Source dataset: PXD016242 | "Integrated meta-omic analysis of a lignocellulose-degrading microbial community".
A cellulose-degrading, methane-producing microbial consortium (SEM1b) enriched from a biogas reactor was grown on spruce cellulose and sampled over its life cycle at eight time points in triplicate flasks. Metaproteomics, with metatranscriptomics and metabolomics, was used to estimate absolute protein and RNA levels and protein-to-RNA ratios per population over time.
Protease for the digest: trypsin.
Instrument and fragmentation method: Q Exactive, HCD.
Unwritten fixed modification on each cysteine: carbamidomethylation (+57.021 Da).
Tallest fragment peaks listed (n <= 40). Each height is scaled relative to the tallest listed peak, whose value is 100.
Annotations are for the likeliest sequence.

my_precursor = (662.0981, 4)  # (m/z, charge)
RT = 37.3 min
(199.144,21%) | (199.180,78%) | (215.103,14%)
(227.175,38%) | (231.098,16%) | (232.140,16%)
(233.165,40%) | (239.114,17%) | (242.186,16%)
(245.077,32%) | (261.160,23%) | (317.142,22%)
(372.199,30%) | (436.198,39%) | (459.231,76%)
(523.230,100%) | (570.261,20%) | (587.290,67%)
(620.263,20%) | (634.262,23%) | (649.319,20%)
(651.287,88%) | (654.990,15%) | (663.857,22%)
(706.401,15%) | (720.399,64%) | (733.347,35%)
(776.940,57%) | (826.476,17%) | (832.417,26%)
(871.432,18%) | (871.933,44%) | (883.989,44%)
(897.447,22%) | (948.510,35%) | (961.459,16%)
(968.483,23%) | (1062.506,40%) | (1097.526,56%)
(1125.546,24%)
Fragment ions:
y5: 523.230
y6: 651.287
int LI-28: 199.180
y5-64: 459.231
y6-64: 587.290
b12^2+: 720.399
b13^2+: 776.940
b15^2+: 883.989
y4: 436.198
int LI: 227.175
b16^2+: 948.510
y13-17^2+: 733.347
int DE: 245.077
y4-64: 372.199
y6-17: 634.262
b11^2+: 663.857
y6-18^2+: 317.142
b14^2+: 826.476
y2: 232.140
b2: 242.186
int VD: 215.103
Peptide call: LKQ[Deamidated]ELDKHGIYLIVDEVQSGM[Oxidation]GR [leaning, 80%]